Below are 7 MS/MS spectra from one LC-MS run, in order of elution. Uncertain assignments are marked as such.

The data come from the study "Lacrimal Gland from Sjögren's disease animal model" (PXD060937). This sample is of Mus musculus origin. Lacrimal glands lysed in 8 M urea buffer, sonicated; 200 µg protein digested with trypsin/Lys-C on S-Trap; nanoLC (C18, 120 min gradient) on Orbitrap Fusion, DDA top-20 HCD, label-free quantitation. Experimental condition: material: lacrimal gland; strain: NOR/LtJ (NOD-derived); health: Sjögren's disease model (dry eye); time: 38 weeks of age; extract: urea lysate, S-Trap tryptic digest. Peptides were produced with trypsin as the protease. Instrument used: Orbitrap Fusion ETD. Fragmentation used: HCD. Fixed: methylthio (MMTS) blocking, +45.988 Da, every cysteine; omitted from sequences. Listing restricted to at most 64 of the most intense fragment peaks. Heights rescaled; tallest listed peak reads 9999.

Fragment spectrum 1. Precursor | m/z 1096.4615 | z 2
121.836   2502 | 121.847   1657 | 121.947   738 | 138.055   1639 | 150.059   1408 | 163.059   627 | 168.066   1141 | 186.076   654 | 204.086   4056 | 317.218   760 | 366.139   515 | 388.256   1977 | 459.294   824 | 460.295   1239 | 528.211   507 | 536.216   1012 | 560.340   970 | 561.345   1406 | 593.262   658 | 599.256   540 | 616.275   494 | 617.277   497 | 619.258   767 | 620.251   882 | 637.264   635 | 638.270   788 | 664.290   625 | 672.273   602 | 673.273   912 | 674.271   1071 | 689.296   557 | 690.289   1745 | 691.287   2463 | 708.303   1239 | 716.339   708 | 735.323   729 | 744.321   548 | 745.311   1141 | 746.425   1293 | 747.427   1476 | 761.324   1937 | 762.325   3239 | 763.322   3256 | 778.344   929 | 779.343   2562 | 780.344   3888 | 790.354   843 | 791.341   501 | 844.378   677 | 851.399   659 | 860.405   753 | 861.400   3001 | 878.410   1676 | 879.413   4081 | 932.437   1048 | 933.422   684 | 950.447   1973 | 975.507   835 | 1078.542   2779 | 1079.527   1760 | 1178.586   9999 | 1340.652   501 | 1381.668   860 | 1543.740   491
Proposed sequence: YENGCAYFHEEEREGLAK as its M+1 isotope (50%) or YEN[Deamidated]GCAYFHEEEREGLAK (10%) or something unlisted (40%)
Either deamidation, or the instrument picked a heavier isotope.
Assigned peaks, assuming the first:
y4 388.256

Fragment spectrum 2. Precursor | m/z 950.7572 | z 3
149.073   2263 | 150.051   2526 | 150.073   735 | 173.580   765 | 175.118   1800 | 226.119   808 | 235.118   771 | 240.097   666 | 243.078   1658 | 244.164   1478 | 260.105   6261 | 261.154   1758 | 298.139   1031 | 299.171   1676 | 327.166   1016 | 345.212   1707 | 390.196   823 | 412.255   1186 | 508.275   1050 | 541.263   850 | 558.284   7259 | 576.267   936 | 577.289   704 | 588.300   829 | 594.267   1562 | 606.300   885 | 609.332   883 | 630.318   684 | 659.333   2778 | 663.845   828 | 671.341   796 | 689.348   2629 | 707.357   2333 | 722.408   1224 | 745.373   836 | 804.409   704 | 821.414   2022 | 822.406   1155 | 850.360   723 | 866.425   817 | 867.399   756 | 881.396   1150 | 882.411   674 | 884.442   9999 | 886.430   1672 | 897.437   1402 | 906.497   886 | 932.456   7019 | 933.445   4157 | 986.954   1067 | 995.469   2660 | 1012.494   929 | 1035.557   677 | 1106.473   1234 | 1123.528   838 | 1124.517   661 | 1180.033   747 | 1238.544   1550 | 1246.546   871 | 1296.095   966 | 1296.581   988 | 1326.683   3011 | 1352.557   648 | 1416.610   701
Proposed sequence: MQVDQEEPHTEEQQQQPQTPAENK as its M+1 isotope (55%) or MQVDQEEPHTEEQQQ[Deamidated]QPQTPAENK (15%) or MQVDQ[Deamidated]EEPHTEEQQQQPQTPAENK (5%) or MQVDQEEPHTEEQ[Deamidated]QQQPQTPAENK (5%) or something unlisted (20%)
Assigned peaks, assuming the first:
y8 884.442
y5 558.284
b2 260.105
y6 659.333
y17²⁺ 995.469
y2 261.154
b2-NH3 243.078
y17-NH3²⁺ 986.954
int PAE 298.139
int PQT 327.166
y9 1012.494
y5-NH3 541.263
y10-NH3 1123.528
y3 390.196
y8-H2O 866.425

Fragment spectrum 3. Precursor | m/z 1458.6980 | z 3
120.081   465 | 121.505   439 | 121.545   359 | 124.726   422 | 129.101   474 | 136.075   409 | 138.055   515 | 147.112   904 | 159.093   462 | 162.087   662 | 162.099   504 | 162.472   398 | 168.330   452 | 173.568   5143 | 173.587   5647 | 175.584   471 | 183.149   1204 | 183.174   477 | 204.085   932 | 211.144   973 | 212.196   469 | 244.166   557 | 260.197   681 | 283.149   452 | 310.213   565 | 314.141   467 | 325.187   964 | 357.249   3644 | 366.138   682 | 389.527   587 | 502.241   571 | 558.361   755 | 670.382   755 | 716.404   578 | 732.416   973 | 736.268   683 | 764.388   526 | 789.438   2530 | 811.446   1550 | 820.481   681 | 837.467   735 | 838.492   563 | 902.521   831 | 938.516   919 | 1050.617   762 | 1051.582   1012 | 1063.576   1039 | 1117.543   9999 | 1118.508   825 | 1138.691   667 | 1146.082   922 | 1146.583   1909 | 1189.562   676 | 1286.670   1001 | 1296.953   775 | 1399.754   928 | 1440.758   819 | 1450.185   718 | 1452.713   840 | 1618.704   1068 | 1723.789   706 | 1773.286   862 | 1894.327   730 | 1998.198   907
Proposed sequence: LNQATVTSNRPGLFYGQCSEICGSN[Deamidated]HSFMPIVLEMVPLK (20%) or LNQATVTSNRPGLFYGQCSEICGSNHSFMPIVLEMVPLK as its M+1 isotope (15%) or LN[Deamidated]QATVTSNRPGLFYGQCSEICGSNHSFMPIVLEMVPLK (10%) or LNQATVTSN[Deamidated]RPGLFYGQCSEICGSNHSFMPIVLEMVPLK (5%) or something unlisted (50%)
Assigned peaks, assuming the first:
y3 357.249
b29²⁺ 1618.704
y12-NH3 1399.754
y1 147.112
b32²⁺ 1773.286
b34²⁺ 1894.327
y2 260.197
y21²⁺ 1189.562
y10 1138.691
y6 716.404
y1-H2O 129.101
Imm-F 120.081
Imm-Y 136.075

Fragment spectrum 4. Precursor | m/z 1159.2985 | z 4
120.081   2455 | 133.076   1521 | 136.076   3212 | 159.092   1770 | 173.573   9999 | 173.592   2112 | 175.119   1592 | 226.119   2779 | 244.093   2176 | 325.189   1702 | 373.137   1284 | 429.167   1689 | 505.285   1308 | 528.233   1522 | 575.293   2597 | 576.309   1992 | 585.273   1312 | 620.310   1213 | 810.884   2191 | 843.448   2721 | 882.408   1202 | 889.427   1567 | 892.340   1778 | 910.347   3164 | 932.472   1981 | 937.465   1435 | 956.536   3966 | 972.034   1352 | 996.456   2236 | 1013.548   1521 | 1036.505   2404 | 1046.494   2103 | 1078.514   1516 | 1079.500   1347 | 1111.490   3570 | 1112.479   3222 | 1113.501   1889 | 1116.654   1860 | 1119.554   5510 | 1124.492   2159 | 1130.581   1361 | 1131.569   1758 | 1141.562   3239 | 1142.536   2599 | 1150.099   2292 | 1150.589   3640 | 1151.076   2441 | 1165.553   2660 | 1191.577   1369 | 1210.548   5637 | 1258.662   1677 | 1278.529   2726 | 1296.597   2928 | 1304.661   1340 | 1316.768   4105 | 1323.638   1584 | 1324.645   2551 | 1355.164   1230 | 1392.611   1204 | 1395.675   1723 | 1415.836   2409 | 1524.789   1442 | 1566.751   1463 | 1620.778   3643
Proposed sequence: NEELGQLYQDQEVPKPEYWGGYILYPQVMEFWQGQTNR as its M+1 isotope (85%) or something unlisted (15%)
Assigned peaks:
y13 1620.778
Imm-Y 136.076
y10 1296.597
y9 1165.553
y5 575.293
Imm-F 120.081
y8 1036.505
y13²⁺ 810.884
b2 244.093
Imm-W 159.092
y11 1395.675
int PQV 325.189
y1 175.119
y7 889.427
y17-NH3²⁺ 1078.514
int PQVME 585.273
b3 373.137

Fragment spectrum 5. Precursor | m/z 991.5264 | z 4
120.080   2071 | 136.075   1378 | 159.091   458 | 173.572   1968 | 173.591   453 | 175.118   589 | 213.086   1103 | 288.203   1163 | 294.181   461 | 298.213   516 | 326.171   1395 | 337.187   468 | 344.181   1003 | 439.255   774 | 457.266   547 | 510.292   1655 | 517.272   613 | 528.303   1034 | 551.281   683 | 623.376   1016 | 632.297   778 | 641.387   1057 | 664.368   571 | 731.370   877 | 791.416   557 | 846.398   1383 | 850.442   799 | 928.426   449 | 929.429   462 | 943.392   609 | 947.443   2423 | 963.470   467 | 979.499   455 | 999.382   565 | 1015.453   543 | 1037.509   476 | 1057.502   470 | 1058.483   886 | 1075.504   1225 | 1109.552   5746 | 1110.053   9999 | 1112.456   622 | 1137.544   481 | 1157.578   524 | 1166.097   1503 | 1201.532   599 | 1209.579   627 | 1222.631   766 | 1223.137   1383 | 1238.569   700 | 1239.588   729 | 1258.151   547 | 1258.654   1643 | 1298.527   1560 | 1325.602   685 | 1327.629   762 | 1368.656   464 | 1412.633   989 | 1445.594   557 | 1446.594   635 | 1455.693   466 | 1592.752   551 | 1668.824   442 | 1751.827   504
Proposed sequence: LHLAEAQTKETLLALLPGLSISAHQNYAEWLQEFK (90%)
Assigned peaks:
y19²⁺ 13C 1110.053
y19²⁺ 1109.552
Imm-F 120.080
y20²⁺ 1166.097
int ETL-H2O 326.171
Imm-Y 136.075
int ETL 344.181
y6 850.442
b11 1222.631
y10 1327.629
y4 551.281
y5 664.368
y12 1592.752
int ETLL 457.266
y22²⁺ 1258.151
y20-NH3²⁺ 1157.578
int LLA 298.213
y11 1455.693
y2 294.181
Imm-W 159.091
y7 979.499

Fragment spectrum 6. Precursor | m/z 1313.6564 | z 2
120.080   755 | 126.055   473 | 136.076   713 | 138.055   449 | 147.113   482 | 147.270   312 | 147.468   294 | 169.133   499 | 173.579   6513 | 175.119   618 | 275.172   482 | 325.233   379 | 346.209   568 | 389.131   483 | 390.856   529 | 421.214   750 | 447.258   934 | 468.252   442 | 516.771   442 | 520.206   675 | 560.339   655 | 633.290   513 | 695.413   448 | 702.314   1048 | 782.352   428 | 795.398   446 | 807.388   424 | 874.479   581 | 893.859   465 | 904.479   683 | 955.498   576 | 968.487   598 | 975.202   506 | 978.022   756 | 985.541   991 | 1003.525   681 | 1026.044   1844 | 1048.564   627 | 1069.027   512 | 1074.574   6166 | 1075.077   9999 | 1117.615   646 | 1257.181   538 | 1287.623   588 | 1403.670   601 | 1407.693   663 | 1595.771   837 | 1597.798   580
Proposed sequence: SCIGAPPPELQLEQLEQWLTAGAK as its M+1 isotope (90%)
Assigned peaks:
y19²⁺ 13C 1075.077
y19²⁺ 1074.574
y18²⁺ 1026.044
y5 447.258
y9 1003.525
y6 560.339
y8 874.479
y4 346.209
b4-H2O 389.131
y1 147.113
y3 275.172

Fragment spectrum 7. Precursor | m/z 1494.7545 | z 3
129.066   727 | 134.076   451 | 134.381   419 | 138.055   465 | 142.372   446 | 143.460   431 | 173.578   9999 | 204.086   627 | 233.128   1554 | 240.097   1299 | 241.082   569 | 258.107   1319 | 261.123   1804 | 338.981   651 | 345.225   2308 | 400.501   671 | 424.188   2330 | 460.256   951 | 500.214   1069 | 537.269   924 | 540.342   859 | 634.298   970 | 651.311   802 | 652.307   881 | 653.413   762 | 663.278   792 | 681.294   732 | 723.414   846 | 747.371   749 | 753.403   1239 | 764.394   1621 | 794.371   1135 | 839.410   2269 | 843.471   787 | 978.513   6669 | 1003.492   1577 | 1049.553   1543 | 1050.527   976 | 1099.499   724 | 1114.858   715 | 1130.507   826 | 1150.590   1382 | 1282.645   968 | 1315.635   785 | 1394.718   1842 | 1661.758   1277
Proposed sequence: EQPYYLNLLELFLQSSYQTEIGQTLDLMTAPQGHVDLGR as its M+1 isotope (85%) or something unlisted (15%)
Assigned peaks:
y9 978.513
int PYY 424.188
y3 345.225
y13 1394.718
int PY 261.123
int PYYLNL 764.394
b8-H2O 1003.492
int PY-CO 233.128
y10 1049.553
y11 1150.590
b2 258.107
b2-H2O 240.097
y7 753.403
b6 794.371
b4-H2O 500.214
int PQGHVD 634.298
y4 460.256
int PYYL 537.269
int PYYLN 651.311
b5-H2O 663.278
y24²⁺ 1315.635
b5 681.294
b2-NH3 241.082